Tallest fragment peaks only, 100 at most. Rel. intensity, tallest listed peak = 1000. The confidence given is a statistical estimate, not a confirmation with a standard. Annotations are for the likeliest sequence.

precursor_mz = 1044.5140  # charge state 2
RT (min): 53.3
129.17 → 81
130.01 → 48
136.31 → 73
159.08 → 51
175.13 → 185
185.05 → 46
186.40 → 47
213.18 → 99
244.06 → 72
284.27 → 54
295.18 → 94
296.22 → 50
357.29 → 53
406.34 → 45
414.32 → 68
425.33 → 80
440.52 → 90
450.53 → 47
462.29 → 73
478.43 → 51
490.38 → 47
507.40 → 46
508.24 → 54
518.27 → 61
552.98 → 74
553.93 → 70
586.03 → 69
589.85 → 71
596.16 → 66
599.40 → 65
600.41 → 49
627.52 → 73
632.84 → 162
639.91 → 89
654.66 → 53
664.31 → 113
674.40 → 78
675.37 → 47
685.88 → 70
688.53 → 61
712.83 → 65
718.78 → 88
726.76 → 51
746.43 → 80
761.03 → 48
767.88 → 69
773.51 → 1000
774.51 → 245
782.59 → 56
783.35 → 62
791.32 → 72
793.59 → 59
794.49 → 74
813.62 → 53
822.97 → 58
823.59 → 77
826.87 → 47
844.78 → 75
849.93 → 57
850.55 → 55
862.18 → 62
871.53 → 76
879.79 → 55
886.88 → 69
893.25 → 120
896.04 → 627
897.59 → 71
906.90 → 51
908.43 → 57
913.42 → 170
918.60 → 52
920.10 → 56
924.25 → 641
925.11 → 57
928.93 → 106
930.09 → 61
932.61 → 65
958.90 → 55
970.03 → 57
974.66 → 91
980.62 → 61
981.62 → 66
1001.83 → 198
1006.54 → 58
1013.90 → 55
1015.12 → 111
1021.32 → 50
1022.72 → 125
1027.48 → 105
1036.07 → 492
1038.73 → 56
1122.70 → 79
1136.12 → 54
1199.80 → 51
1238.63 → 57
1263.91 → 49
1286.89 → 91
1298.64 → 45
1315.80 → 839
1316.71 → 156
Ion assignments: 129.17 is a_1, 136.31 is immonium Y, 175.13 is y_1, 462.29 is a_4, 490.38 is b_4, 664.31 is y_6-17, 773.51 is b_7, 774.51 is b_7 M+1, 918.60 is b_8-18, 1315.80 is y_12, 1316.71 is y_12 M+1
Top hit: RYGLPADYPTVSSNYSAAR (80%)

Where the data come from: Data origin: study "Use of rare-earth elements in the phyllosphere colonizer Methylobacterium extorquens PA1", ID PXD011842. The specimen is from Methylorubrum extorquens PA1. Experimental condition: strain: PA1; material: bacterial cells. Cleavage enzyme: trypsin. Instrument: Orbitrap Fusion, HCD. MS2 resolution: low (0.5 m/z tolerance).